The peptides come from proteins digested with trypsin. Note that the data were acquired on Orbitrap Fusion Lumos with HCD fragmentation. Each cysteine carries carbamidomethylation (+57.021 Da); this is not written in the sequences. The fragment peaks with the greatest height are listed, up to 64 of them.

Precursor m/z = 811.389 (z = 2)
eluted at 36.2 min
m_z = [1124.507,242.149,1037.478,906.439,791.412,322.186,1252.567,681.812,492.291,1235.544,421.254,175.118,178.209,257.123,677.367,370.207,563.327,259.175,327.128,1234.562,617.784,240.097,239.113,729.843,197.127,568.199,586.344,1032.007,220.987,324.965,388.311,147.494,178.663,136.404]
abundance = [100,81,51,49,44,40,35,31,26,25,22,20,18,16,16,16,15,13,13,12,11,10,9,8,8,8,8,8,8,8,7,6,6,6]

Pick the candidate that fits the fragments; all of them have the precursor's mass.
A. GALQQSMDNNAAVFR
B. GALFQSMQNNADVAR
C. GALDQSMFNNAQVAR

GALQQSMDNNAAVFR, labeled A. Count the b and y ions that match: 13 for A, 2 for B and 2 for C.

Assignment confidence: 0.99
Annotated peaks: y1 (175.118), y2 (322.186), y3 (421.254), y4 (492.291), y5 (563.327), y6 (677.367), y7 (791.412), y8 (906.439), y9 (1037.478), y10 (1124.507), y11 (1252.567), b3 (242.149), b4 (370.207), y11-H2O (1234.562), y11-NH3 (1235.544), y11-H2O++ (617.784), y12-H2O++ (681.812), int(QQ) (257.123)